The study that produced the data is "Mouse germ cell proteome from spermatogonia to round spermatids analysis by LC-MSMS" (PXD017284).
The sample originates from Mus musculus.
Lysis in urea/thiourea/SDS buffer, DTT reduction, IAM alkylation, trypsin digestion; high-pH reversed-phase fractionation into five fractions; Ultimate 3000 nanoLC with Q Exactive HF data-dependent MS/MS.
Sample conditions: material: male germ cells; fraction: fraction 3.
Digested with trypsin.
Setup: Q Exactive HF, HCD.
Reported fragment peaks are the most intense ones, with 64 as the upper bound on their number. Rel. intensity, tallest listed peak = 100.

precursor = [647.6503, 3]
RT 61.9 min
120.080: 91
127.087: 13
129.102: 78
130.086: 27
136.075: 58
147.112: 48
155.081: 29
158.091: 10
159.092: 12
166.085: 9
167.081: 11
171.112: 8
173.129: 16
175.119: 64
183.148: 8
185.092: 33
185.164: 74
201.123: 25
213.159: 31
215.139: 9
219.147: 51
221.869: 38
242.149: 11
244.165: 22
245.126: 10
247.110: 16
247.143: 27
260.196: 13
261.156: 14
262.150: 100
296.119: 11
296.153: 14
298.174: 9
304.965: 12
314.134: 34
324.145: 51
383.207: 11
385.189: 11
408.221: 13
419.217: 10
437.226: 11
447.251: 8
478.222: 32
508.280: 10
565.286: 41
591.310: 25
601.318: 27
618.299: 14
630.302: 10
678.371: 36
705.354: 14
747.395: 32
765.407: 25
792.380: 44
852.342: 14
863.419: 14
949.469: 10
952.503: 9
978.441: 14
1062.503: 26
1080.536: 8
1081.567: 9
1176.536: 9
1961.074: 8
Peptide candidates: {"HWLQLSPTDASNLTDSR": "very high"}
Molecular formula: C83H129N25O29 | Matched intensity: 39% | Observed mass: 1939.929 Da | Residues whose order the peaks leave open: H1-W2, P7-T8, T14-D15
Assignments:
- 158.091: y1-NH3
- 159.092: Imm-W
- 175.119: y1
- 245.126: y2-NH3
- 262.150: y2
- 296.153: y5++
- 298.174: internal-LSP
- 314.134: internal-PTD
- 324.145: b2
- 383.207: b6++
- 419.217: b3-H2O
- 437.226: b3
- 478.222: y4
- 565.286: b4
- 591.310: y5
- 678.371: b5
- 705.354: y6
- 747.395: b6-H2O
- 765.407: b6
- 792.380: y7
- 863.419: y8
- 978.441: y9
- 1176.536: y11